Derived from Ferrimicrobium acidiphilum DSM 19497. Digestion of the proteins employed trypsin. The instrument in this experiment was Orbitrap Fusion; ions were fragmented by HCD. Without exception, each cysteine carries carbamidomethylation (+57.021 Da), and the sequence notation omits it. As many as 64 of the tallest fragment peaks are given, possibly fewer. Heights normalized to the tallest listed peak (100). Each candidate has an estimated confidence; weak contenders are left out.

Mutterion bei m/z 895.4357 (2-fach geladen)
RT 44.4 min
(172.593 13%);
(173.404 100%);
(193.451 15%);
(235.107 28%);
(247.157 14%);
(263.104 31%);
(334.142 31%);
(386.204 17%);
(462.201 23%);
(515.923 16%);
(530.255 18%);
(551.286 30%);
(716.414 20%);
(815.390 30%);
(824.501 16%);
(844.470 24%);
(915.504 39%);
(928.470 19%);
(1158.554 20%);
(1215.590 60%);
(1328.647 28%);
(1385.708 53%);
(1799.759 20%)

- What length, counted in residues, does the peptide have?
  16 residues long.

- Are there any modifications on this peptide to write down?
  Modifications to report: none.

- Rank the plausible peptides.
  DFAAGLGETITYFEQK, 99%

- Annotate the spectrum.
  y4+ (551.286), y6+ (815.390), y7+ (928.470), y9+ (1158.554), y10+ (1215.590), y11+ (1328.647), y12+ (1385.708), b2+ (263.104), b3+ (334.142), b5+ (462.201), y3-H2O+ (386.204), a2+ (235.107)

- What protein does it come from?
  dTDP-glucose 4,6-dehydratase 2 (rffG2, A0A0D8FWY1), residues 292 to 307.

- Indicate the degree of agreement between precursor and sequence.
  The m/z calculates to 895.4358, so the error is -0.1 ppm.